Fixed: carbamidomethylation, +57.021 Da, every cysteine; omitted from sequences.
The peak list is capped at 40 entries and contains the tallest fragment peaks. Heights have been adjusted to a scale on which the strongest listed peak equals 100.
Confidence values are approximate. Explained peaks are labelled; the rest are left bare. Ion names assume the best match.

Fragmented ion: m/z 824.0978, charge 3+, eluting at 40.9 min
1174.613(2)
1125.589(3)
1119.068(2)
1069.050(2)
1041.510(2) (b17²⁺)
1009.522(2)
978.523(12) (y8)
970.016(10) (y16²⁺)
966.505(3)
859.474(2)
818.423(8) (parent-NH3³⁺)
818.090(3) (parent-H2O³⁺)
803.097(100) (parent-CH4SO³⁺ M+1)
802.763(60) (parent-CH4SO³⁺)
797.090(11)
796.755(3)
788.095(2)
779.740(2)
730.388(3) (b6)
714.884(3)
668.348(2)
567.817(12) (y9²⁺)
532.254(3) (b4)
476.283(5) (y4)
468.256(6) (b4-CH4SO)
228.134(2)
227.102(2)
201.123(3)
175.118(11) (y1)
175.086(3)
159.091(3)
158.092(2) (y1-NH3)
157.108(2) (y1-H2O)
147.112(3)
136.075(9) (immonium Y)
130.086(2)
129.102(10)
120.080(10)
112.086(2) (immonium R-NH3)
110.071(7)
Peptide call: RLM(ox)DVVISQYDRPYIESLTR (probable, 90%)
Formula: C108H176N30O34S
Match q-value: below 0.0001
Precursor neutral mass: 2469.272 Da
Stretches of unproven order: R1-D4, I7-D11, P13-E16, L18-T19

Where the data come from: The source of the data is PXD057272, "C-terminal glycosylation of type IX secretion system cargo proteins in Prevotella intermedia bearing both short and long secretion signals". Sample species: Prevotella intermedia ATCC 25611 = DSM 20706. The sample: strain: ATCC 25611; medium: brain-heart infusion and tryptic soy broth with hemin, vitamin K and cysteine; time: 24 h growth. The peptides result from digestion with trypsin. Mass spectrometer: Orbitrap Fusion Lumos.